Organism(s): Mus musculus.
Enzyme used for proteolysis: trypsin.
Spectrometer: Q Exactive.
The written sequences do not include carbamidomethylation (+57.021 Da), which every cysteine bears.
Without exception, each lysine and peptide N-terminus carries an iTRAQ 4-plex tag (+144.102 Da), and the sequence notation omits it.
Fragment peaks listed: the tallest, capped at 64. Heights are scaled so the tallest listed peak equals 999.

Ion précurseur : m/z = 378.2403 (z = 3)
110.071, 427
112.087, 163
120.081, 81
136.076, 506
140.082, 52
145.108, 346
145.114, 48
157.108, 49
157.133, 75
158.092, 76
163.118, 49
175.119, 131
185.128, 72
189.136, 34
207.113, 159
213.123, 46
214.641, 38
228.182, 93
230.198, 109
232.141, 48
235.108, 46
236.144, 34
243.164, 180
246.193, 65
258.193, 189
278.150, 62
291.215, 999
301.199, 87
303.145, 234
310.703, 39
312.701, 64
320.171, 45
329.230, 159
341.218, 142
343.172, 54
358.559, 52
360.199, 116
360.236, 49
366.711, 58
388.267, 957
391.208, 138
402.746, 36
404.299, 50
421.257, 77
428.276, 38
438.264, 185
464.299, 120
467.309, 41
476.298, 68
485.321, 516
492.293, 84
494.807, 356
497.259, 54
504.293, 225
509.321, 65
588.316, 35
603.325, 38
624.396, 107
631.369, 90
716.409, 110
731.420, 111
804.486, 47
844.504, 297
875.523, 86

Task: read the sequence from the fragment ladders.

Since the precursor at m/z 378.2403 has charge 3+, its neutral mass is 1131.699 Da.

From the C-terminus, the y series, with water plus one proton (19.018) as its origin:
y1 291.215: +272.197 = K(+144.10)
y2 388.267: +97.052 = P
y3 485.321: +97.054 = P
y5 804.486: +319.165 = possibly R + Y (order not shown)
y6 875.523: +71.037 = A
Last y ion to whole peptide (MH+): 257.18 = L/I with the terminal +144.10

Start at 1.007 (a proton) and follow the b series from the N-terminus:
b1 258.193: +257.186 = L/I with the terminal +144.10
b2 329.230: +71.037 = A
b3 492.293: +163.063 = Y

From b 492.293, y 485.321 and the neutral mass: 156.10 = R

The matching sequence is LAYRPPK, which has a calculated mass of 1131.701 Da. Telling L from I takes more than these masses.

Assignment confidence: 99%
Peak annotations:
- y1+, 291.22
- y2+, 388.27
- y3+, 485.32
- imm Y, 136.08
- intact tag, 145.11
- b1+, 258.19
- y6++, 438.26
- y3++, 243.16
- imm R-NH3, 112.09
- b2+, 329.23
- internal AY-CO, 207.11
- internal AYR, 391.21
- a3+, 464.30
- a1+, 230.20
- y4-NH3+, 624.40
- b4-NH3+, 631.37
- y6+, 875.52
- b3+, 492.29
- y4-NH3++, 312.70
- y5+, 804.49
- internal AY, 235.11
- internal YR, 320.17
- y3-H2O+, 467.31
- y5++, 402.75